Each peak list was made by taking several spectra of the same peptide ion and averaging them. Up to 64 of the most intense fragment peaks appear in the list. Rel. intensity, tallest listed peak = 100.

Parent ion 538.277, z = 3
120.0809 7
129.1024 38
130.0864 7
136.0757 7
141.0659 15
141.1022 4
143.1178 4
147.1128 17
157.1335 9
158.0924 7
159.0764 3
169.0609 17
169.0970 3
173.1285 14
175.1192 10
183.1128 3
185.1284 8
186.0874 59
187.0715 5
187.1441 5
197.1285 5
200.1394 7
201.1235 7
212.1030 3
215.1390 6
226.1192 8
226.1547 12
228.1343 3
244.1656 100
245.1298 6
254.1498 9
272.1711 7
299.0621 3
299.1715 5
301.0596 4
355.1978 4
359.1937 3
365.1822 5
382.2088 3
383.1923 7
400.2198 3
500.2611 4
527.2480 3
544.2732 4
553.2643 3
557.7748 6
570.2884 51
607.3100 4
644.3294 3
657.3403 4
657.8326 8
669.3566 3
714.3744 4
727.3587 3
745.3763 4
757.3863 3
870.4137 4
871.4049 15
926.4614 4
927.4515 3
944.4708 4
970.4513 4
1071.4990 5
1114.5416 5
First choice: ANITVN(+0.98)KN(+0.98)SVPNDPK - very strong, 99%
Modified residues: deamidation on N6 and deamidation on N8 | Molecular formula: C68H113N19O26 | From protein: Serine hydroxymethyltransferase (glyA, P0A825) | Protein's organism: Escherichia coli
Peak identities: 244.1656 is y2 | 186.0874 is b2 | 570.2884 is y5 | 129.1024 is y1-H2O | 169.0609 is b2-NH3 | 147.1128 is y1 | 173.1285 is TV-CO internal | 226.1547 is y2-H2O | 657.8326 is y12^2+ | 383.1923 is b4-NH3 | 201.1235 is TV internal | 158.0924 is a2 | 130.0864 is y1-NH3 | 200.1394 is NI-CO internal | 215.1390 is IT internal | 557.7748 is y10^2+ | 1114.5416 is y10 | 187.1441 is IT-CO internal | 299.1715 is b3 | 197.1285 is VP internal | 944.4708 is b9 | 926.4614 is b9-H2O | 607.3100 is y11^2+ | 714.3744 is y13^2+ | 500.2611 is y9^2+ | 212.1030 is PN internal | 228.1343 is NI internal | 927.4515 is b9-NH3 | 669.3566 is y6 | 359.1937 is y3 | 183.1128 is TV-H2O internal | 400.2198 is b4 | 382.2088 is b4-H2O | 553.2643 is y5-NH3

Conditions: Species sampled: Escherichia coli. The fragments were produced by HCD.